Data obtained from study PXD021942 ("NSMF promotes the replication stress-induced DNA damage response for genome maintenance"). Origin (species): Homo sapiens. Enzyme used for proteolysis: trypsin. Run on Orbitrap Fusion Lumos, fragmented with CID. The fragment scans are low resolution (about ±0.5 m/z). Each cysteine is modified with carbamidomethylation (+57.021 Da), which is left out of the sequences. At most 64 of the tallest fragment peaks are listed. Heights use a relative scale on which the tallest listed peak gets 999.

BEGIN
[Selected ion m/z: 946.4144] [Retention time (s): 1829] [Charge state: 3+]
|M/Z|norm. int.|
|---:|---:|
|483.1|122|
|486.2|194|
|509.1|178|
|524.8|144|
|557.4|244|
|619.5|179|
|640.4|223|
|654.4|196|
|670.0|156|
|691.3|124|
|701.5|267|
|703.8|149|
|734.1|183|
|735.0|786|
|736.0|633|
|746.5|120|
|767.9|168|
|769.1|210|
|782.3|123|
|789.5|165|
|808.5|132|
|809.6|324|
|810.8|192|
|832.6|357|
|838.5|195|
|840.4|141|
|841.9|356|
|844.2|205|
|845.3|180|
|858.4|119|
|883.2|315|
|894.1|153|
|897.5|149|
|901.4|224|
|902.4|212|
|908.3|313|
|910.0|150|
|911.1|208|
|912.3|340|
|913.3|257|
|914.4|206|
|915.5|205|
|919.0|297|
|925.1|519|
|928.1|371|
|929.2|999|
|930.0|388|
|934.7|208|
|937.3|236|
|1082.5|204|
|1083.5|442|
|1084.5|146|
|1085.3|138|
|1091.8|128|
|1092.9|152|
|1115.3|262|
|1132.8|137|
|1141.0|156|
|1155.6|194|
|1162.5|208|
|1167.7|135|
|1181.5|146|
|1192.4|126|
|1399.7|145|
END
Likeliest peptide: N[Deamidated]GADHLLADAYSGHDGSPEM[Oxidation]QPAPQNK 70%
Neutral mass: 2836.221 Da
Peak annotations:
- 486.2: y4
- 557.4: y5
- 654.4: y6
- 782.3: y7
- 789.5: b16-H2O^2
- 841.9: b17^2
- 908.3: b9
- 929.2: y8
- 1083.5: b21-H2O^2
- 1115.3: y21^2
- 1141.0: b22^2
- 1155.6: y10